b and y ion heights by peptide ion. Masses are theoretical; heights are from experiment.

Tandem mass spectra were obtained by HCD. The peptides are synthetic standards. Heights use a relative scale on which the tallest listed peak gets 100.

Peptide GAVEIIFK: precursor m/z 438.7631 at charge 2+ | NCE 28
x 129.0659, I 26, id b2
x 147.1128, I 12, id y1
x 228.1343, I 14, id b3
x 294.1812, I 40, id y2
x 357.1768, I 6, id b4
x 374.7338, I 27, id y6^2
x 407.2653, I 21, id y3
x 410.2524, I 1, id y7^2
x 470.2609, I 4, id b5
x 520.3494, I 51, id y4
x 583.3450, I 1, id b6
x 649.3920, I 100, id y5
x 748.4603, I 69, id y6

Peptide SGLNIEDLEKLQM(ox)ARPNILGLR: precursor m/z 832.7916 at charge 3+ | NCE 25
x 175.1190, I 19, id y1
x 258.1448, I 21, id b3
x 372.1878, I 43, id b4
x 485.2718, I 35, id b5
x 614.3144, I 13, id b6
x 642.8639, I 8, id y11^2
x 699.4059, I 15, id y12^2
x 729.3414, I 16, id b7
x 763.4534, I 34, id y13^2
x 827.9747, I 16, id y14^2
x 884.5167, I 26, id y15^2
x 942.0302, I 47, id y16^2
x 1006.5515, I 100, id y17^2
x 1063.0935, I 35, id y18^2
x 1120.1150, I 21, id y19^2

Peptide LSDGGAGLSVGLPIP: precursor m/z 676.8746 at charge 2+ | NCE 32
x 116.0706, I 100, id y1
x 201.1234, I 3, id b2
x 229.1547, I 4, id y2
x 316.1503, I 3, id b3
x 326.2074, I 14, id y3
x 501.2303, I 2, id b6
x 558.2518, I 8, id b7
x 671.3359, I 8, id b8
x 758.3679, I 3, id b9
x 857.4363, I 4, id b10
x 914.4578, I 23, id b11
x 1027.5419, I 17, id b12
x 1124.5946, I 4, id b13

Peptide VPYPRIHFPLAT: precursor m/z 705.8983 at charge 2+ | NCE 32
x 120.0655, I 3, id y1
x 191.1026, I 5, id y2
x 197.1284, I 20, id b2
x 304.1867, I 2, id y3
x 360.1918, I 6, id b3
x 401.2395, I 51, id y4
x 432.2480, I 31, id b7^2
x 505.7822, I 74, id b8^2
x 526.3060, I 3, id y9^2
x 548.3079, I 16, id y5
x 554.3085, I 49, id b9^2
x 607.8376, I 3, id y10^2
x 610.8506, I 52, id b10^2
x 613.3456, I 4, id b5
x 646.3691, I 31, id b11^2
x 656.3641, I 26, id y11^2
x 685.3668, I 2, id y6
x 726.4297, I 6, id b6
x 863.4886, I 47, id b7
x 954.5519, I 2, id y8
x 1010.5571, I 100, id b8
x 1051.6047, I 32, id y9
x 1214.6681, I 17, id y10
x 1220.6938, I 2, id b10
x 1311.7208, I 7, id y11

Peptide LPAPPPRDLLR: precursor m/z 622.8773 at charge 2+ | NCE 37
x 175.1190, I 89, id y1
x 211.1441, I 44, id b2
x 282.1812, I 15, id b3
x 288.2030, I 8, id y2
x 379.2340, I 6, id b4
x 401.2871, I 56, id y3
x 433.7640, I 10, id y7^2
x 482.2903, I 100, id y8^2
x 516.3140, I 6, id y4
x 517.8089, I 12, id y9^2
x 566.3353, I 91, id y10^2
x 769.4679, I 3, id y6
x 844.4676, I 39, id b8
x 866.5207, I 14, id y7
x 957.5516, I 8, id b9
x 963.5734, I 16, id y8
x 1034.6106, I 10, id y9
x 1070.6357, I 16, id b10

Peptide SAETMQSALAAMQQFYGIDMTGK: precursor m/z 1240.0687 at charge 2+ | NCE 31
x 147.1128, I 10, id y1
x 159.0764, I 12, id b2
x 204.1343, I 28, id y2
x 288.1190, I 18, id b3
x 305.1819, I 47, id y3
x 389.1667, I 38, id b4
x 436.2224, I 36, id y4
x 520.2072, I 19, id b5
x 551.2494, I 85, id y5
x 648.2657, I 16, id b6
x 664.3334, I 24, id y6
x 721.3549, I 100, id y7
x 735.2978, I 7, id b7
x 806.3349, I 20, id b8
x 884.4182, I 81, id y8
x 919.4189, I 10, id b9
x 990.4561, I 14, id b10
x 1031.4867, I 52, id y9
x 1061.4932, I 10, id b11
x 1159.5452, I 30, id y10
x 1287.6038, I 23, id y11
x 1418.6443, I 58, id y12
x 1489.6814, I 59, id y13
x 1560.7185, I 69, id y14
x 1673.8026, I 31, id y15
x 1744.8397, I 18, id y16
x 1831.8717, I 19, id y17
x 1959.9303, I 7, id y18